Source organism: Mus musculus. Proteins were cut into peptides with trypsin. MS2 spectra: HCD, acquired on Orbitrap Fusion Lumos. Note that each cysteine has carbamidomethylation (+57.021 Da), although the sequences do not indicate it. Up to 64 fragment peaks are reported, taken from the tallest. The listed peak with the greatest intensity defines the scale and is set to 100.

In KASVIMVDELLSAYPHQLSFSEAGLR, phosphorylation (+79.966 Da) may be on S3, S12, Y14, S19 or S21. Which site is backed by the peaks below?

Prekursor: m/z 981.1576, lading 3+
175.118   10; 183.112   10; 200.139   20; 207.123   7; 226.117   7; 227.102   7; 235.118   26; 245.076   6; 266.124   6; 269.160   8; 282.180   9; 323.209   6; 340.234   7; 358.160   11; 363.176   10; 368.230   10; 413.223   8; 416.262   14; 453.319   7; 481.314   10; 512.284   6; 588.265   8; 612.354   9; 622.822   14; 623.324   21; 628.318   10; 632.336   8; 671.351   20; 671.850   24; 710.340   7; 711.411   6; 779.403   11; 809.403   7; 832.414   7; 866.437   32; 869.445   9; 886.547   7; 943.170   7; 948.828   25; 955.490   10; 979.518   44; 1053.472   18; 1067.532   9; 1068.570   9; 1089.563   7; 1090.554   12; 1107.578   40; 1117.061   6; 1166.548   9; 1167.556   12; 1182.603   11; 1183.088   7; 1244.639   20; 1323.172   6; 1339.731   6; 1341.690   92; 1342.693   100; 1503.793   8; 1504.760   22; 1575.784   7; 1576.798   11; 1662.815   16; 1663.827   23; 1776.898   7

Site assignment: S3 (KAS[Phospho]VIMVDELLSAYPHQLSFSEAGLR). Localization to S3 is in line with b9 at 1053.472, b10 at 1166.548 and y15 at 1662.815; localization to S12 is not. Localization to S3 is in line with b9 at 1053.472, y13 at 1504.760 and y15 at 1662.815; localization to Y14 is not. On the basis of y8 at 866.437, y9 at 979.518 and y12 at 1341.690, the site that fits is S3, not S19.

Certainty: 0.99
Annotation: 175.118 [y1 +R], 416.262 [y4 +AGL], 632.336 [y6 +SE], 779.403 [y7 +F], 866.437 [y8 +S], 979.518 [y9 +L], 1107.578 [y10 +Q], 1244.639 [y11 +H], 622.822 [y11++], 1341.690 [y12 +P], 671.351 [y12++], 1504.760 [y13 +Y], 1575.784 [y14 +A], 1662.815 [y15 +S], 200.139 [b2 +KA], 710.340 [b6], 809.403 [b7 +V], 1053.472 [b9 +DE], 1166.548 [b10 +L], 1089.563 [y10-H2O], 1090.554 [y10-NH3], 183.112 [b2-NH3], 269.160 [b3-H3PO4], 368.230 [b4-H3PO4], 481.314 [b5-H3PO4], 612.354 [b6-H3PO4], 711.411 [b7-H3PO4], 955.490 [b9-H3PO4], 1068.570 [b10-H3PO4], 1339.731 [b13-H3PO4], 207.123 [internal-PH-CO], 235.118 [internal-PH], 245.076 [internal-DE], 266.124 [internal-HQ], 358.160 [internal-DEL], 363.176 [internal-PHQ], 623.324 [y11++ M+1], 671.850 [y12++ M+1], 1167.556 [b10 M+1], 1342.693 [y12 M+1], 1576.798 [y14 M+1], 1663.827 [y15 M+1]